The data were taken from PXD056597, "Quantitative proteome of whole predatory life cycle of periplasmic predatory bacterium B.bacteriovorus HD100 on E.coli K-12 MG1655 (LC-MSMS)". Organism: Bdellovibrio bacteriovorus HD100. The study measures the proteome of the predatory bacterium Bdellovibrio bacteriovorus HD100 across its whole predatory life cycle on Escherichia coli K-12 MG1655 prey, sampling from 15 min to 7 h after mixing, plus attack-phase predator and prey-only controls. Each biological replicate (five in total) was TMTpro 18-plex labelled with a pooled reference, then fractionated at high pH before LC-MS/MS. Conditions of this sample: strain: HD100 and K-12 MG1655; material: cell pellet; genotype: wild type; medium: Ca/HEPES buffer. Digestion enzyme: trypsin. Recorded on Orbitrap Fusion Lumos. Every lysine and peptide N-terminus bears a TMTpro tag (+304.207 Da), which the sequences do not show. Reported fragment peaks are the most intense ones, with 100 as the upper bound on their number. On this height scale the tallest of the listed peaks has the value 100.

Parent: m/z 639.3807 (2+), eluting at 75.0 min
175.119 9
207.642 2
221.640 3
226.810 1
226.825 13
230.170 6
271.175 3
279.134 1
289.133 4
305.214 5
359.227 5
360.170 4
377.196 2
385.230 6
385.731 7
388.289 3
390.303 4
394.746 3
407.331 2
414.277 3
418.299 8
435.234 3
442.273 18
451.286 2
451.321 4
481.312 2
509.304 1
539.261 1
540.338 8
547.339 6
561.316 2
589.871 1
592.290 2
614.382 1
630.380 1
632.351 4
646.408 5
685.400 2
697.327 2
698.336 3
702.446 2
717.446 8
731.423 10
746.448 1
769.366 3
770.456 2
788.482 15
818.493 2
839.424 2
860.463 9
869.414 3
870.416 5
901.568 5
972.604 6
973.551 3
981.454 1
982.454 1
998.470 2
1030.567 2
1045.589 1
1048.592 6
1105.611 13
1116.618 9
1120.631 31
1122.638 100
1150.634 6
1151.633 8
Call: IEVAALAMR
How sure: very strong, 99%
Modified residues: only the fixed ones; Formula: C50[13C]7H101N13[15N]2O15S; Monoisotopic mass: 1276.7498 Da; Bond coverage: 8 of 8; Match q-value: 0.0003; From protein: Bdellovibrio beta-sandwich domain-containing protein (Bd1046, Q6MP22); Residues: 81-89; Neutral mass: 1276.747 Da
Peak annotations:
y1 175.119
y2-NH3 289.133
cleaved tag 305.214
y3-NH3 360.170
y3 377.196
a1 390.303
b1 418.299
b2 547.339
y5 561.316
p-H2O^2 630.380
y6 632.351
b3 646.408
b4 717.446
y7 731.423
b5 788.482
y8 860.463
b6 901.568
b7 972.604